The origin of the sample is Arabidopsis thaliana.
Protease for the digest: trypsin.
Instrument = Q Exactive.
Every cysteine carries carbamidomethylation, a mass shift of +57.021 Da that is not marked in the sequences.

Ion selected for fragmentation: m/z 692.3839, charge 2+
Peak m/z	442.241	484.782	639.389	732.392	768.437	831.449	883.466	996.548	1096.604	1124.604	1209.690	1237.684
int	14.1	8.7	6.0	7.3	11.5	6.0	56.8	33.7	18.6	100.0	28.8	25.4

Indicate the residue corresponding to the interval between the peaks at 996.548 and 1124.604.
gap=128.056; residue=glutamine (Q); residue mass=128.059

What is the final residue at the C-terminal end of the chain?
Glutamine (Q).

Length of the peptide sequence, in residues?
The peptide is 11 residues long.

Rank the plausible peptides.
LQRQLEDLQIQ
Confidence: 0.99

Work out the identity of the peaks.
- b5, 639.389
- b6 +E, 768.437
- b7 +D, 883.466
- b7^2, 442.241
- b8 +L, 996.548
- b9 +Q, 1124.604
- b10 +I, 1237.684
- a10, 1209.690

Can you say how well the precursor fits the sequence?
The m/z calculates to 692.3832, so the error is +1.1 ppm.

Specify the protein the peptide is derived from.
Flocculation protein (DUF1296) (At3g07660, Q0WUY5), residues 355 to 365 (not unique: other genes encoding it, 3).

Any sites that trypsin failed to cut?
The enzyme failed to cut after R3, giving a count of 1.

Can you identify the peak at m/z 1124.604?
The signal at m/z 1124.604 is annotated b9: the first 9 residues (LQRQLEDLQ), charge 1+.